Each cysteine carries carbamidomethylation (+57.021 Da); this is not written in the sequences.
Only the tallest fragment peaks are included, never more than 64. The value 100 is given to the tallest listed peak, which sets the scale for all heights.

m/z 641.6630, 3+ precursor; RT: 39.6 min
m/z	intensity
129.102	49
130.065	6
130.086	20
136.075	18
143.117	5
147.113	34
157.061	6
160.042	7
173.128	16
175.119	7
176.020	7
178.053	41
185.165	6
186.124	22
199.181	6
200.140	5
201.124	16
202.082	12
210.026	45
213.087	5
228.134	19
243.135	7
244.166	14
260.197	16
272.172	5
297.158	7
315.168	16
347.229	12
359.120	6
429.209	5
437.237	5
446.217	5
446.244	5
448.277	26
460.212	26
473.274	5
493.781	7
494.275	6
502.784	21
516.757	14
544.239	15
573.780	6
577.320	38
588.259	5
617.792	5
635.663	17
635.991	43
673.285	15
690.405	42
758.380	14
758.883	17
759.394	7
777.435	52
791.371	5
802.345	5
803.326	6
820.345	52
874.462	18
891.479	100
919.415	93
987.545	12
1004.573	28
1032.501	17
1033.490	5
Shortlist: {"GKENDEFVINSLETSIK": 0.99}
Chemical formula: C83H135N21O31
Calculated monoisotopic mass: 1921.9633 Da
Bond coverage: 15 of 16
Neutral mass: 1921.967 Da
Order not shown by the fragments: G1-K2
Identified fragments: {"y8": 891.479, "b8": 919.415, "y7": 777.435, "b7": 820.345, "y1-H2O": 129.102, "prec-NH3³⁺": 635.991, "y6": 690.405, "y5": 577.320, "y1": 147.113, "y9": 1004.573, "b8²⁺": 460.212, "y4": 448.277, "b2": 186.124, "y9²⁺": 502.784, "y1-NH3": 130.086, "int IN": 228.134, "y8-NH3": 874.462, "prec-H2O³⁺": 635.663, "b9": 1032.501, "int SL": 201.124, "y2": 260.197, "b3": 315.168, "int SL-CO": 173.128, "b5": 544.239, "b6": 673.285, "b9²⁺": 516.757, "y3": 347.229, "y9-NH3": 987.545, "int NS": 202.082, "b3-H2O": 297.158, "int LE": 243.135, "y9-H2O²⁺": 493.781, "b10²⁺": 573.780, "b7-NH3": 803.326, "y9-NH3²⁺": 494.275, "int END": 359.120, "b4": 429.209, "b7-H2O": 802.345, "int IN-CO": 200.140, "y8-H2O²⁺": 437.237, "y8²⁺": 446.244}

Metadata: The sample analysed here came from Dictyostelium discoideum. Conditions of this sample: strain: AX3; genotype: wild type; treatment: immunoprecipitation with anti-O-Ser-fucose antibody; extract: anti-FOS immunoprecipitate. The digesting enzyme was trypsin. Peptides were fragmented with HCD and the spectra were recorded on Q Exactive Plus.